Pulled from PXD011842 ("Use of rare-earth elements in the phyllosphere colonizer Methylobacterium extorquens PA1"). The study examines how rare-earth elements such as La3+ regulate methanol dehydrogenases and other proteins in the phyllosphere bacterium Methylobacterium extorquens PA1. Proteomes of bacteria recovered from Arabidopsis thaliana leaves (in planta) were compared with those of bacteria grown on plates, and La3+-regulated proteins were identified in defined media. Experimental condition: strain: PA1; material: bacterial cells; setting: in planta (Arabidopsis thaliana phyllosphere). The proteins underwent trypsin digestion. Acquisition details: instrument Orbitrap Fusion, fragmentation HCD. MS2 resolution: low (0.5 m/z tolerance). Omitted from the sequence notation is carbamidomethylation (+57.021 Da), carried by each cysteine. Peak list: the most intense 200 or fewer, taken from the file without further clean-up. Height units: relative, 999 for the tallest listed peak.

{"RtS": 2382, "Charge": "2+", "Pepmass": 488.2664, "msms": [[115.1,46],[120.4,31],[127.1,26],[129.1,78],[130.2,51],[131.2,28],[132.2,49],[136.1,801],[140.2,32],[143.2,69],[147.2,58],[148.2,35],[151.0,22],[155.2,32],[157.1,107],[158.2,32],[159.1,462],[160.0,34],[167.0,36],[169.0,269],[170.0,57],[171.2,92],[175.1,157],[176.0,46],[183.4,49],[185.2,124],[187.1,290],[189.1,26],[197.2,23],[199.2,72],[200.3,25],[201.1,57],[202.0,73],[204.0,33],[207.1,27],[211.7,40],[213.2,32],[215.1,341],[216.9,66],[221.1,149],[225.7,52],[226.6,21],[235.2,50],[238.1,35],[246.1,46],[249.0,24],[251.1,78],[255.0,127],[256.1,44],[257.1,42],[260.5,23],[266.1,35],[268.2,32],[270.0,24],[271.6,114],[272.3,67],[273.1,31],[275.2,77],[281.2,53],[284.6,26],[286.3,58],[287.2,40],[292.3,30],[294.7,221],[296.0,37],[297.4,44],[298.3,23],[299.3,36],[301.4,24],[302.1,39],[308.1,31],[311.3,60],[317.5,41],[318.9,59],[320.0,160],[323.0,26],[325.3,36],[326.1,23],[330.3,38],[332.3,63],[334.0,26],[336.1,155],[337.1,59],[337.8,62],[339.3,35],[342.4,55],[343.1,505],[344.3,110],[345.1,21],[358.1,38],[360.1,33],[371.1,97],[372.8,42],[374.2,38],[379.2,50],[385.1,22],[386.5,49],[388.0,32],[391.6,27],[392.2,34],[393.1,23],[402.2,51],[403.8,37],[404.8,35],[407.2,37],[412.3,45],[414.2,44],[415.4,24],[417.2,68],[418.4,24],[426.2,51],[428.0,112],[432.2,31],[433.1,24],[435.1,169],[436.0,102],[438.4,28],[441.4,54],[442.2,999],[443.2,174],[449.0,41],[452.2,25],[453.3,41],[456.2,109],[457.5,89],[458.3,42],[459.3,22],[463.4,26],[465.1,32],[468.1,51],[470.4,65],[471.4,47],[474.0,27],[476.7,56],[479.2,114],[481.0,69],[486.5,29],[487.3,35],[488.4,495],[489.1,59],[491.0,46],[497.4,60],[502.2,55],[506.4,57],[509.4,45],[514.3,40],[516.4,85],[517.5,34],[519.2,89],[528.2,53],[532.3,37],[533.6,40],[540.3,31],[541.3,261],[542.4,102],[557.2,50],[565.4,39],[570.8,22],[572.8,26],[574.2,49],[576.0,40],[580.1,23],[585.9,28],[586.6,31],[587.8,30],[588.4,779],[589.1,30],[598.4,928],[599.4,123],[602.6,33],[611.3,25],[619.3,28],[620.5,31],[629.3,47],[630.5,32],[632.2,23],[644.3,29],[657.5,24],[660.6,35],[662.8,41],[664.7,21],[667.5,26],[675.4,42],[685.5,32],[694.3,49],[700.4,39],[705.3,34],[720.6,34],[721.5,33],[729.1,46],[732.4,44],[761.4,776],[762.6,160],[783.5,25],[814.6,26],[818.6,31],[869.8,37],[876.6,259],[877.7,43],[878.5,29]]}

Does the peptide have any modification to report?
Nope.

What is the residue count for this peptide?
9 residues.

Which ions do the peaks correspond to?
136.1 [Imm-Y], 157.1 [y(1)-H2O], 175.1 [y(1)], 187.1 [a(2)], 215.1 [b(2)], 255.0 [y(2)-NH3], 271.6 [y(5)++], 343.1 [y(3)], 360.1 [b(3)-H2O], 417.2 [b(4)-H2O], 435.1 [b(4)], 442.2 [y(4)], 443.2 [y(4) M+1], 479.2 [prec-H2O++], 541.3 [y(5)], 542.4 [y(5) M+1], 598.4 [y(6)], 599.4 [y(6) M+1], 761.4 [y(7)], 762.6 [y(7) M+1], 876.6 [y(8)], 877.7 [y(8) M+1]

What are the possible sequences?
#1 VDYGVVAPR 99%

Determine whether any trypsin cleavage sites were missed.
Missed sites: 0.

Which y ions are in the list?
y1, y3, y4, y5, y6, y7 and y8.

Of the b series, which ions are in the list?
b2 and b4.